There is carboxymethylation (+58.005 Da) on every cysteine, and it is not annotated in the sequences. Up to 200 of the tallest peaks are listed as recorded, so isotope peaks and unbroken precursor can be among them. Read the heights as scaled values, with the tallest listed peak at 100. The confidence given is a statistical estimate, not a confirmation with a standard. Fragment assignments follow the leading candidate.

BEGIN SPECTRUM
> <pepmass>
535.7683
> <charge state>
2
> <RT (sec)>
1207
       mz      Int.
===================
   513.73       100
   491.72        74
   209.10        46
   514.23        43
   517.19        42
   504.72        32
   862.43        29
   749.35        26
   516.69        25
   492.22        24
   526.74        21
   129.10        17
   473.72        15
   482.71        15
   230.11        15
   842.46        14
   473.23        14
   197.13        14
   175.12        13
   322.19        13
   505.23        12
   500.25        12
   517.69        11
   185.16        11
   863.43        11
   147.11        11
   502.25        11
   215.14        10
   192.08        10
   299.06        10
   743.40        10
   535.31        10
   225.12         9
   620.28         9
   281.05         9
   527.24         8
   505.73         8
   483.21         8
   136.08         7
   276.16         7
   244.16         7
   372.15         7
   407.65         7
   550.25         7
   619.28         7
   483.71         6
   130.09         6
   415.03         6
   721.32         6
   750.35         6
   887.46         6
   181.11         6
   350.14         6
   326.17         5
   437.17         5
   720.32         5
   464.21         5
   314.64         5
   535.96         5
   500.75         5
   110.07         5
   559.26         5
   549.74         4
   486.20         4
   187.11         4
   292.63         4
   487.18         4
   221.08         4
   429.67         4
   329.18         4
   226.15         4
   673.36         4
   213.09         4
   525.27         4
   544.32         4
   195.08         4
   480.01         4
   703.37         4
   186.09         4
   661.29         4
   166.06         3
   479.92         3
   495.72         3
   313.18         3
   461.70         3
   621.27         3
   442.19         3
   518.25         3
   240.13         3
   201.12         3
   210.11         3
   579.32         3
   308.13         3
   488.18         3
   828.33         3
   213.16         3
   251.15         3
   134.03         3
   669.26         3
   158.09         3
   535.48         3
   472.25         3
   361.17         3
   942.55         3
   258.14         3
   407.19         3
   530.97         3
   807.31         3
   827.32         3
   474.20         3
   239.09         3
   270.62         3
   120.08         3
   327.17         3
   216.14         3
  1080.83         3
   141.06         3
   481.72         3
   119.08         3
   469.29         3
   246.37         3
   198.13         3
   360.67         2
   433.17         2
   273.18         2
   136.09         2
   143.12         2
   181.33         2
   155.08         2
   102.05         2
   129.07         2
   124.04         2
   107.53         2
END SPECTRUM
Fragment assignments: 147.11 (y1) | 276.16 (y2) | 437.17 (y3) | 550.25 (y4) | 749.35 (y6) | 862.43 (y7) | 500.25 (y8²⁺) | 209.10 (b2) | 322.19 (b3) | 129.10 (y1-H2O) | 130.09 (y1-NH3) | 258.14 (y2-H2O) | 661.29 (y5-NH3) | 181.11 (a2) | 102.05 (imm E) | 110.07 (imm H) | 210.11 (b2 M+1) | 500.75 (y8²⁺ M+1) | 750.35 (y6 M+1) | 863.43 (y7 M+1)
Best candidate: AHIAQLCEK [99%]
PTMs: only the fixed ones; Calculated mass: 1069.5226 Da; Matched intensity: 20%; Bonds covered: 7 of 8; Observed mass: 1069.522 Da; Order taken from the database: A4-Q5

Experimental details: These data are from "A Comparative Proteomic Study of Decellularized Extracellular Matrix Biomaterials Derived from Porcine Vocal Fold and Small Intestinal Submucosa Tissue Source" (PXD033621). Sampled organism(s): Sus scrofa. Experimental condition: material: vocal fold; treatment: decellularized. Digested with trypsin. Acquired on Orbitrap Fusion.